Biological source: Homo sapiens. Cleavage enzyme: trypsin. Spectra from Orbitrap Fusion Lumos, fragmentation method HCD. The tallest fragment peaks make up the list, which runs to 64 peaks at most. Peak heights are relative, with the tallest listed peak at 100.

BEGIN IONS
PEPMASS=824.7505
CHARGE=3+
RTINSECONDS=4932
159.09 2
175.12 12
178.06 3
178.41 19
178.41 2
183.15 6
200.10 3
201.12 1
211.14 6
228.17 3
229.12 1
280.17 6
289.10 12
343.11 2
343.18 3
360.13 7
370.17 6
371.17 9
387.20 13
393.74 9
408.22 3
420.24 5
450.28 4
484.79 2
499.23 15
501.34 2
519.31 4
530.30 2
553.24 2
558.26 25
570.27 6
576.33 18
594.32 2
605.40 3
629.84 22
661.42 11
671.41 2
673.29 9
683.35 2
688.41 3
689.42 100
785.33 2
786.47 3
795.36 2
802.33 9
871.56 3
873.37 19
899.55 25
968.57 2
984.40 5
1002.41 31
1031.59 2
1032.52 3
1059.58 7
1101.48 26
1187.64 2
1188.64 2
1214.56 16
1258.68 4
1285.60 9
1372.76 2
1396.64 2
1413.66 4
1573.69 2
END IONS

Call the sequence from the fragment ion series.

The neutral mass of the precursor (m/z 824.7505, 3+) is 2471.230 Da.

Stepping through the y ions from the C-terminus, beginning from water plus a proton (19.018):
y1 175.12: +156.10 = R
y3 387.20: +212.08 = a gap consistent with D + P
y5 558.26: +171.06 = a gap consistent with G + N
y6 673.29: +115.03 = D
y7 802.33: +129.04 = E
y8 873.37: +71.04 = A
y9 1002.41: +129.04 = E
y10 1101.48: +99.07 = V
y11 1214.56: +113.08 = L/I
y12 1285.60: +71.04 = A
y13 1413.66: +128.06 = Q
y14 1573.69: +160.03 = C(+57.02)
MH+ - last y ion: 898.55 = an unresolved gap

The b series is read from the N-terminus and starts from a proton (1.007):
b1 420.24: +419.23 = D with the terminal +304.21
b2 519.31: +99.07 = V
b3 576.33: +57.02 = G
b4 689.42: +113.09 = L/I
b5 786.47: +97.05 = P
b6 899.55: +113.08 = L/I
b7 1059.58: +160.03 = C(+57.02)
b8 1187.64: +128.06 = Q
b9 1258.68: +71.04 = A

Partial sequence: (+304.21)-DVGLPLC(+57.02)QALVEAED<171.06><212.08>R. Read L as L or I.

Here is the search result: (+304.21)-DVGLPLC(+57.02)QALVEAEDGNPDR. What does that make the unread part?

171.06 Da is GN, whose residues add up to 171.064.
212.08 Da is PD, whose residues add up to 212.080.
Calculated mass 2471.229 Da; observed 2471.230 Da.

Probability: 0.99
Fragment assignments:
175.12	y1+
183.15	internal LP-CO
200.10	internal QA
201.12	internal VE-CO
211.14	internal LP
229.12	internal VE
289.10	internal C(+57.02)Q
360.13	internal C(+57.02)QA
370.17	y3-NH3+
371.17	internal PLC(+57.02)
387.20	y3+
420.24	b1+
499.23	internal PLC(+57.02)Q
519.31	b2+
558.26	y5+
570.27	internal PLC(+57.02)QA
576.33	b3+
661.42	a4+
671.41	b4-H2O+
673.29	y6+
683.35	internal PLC(+57.02)QAL
689.42	b4+
786.47	b5+
802.33	y7+
871.56	a6+
873.37	y8+
899.55	b6+
984.40	y9-H2O+
1002.41	y9+
1031.59	a7+
1059.58	b7+
1101.48	y10+
1187.64	b8+
1188.64	b8+ 13C
1214.56	y11+
1258.68	b9+
1285.60	y12+
1396.64	y13-NH3+
1413.66	y13+
1573.69	y14+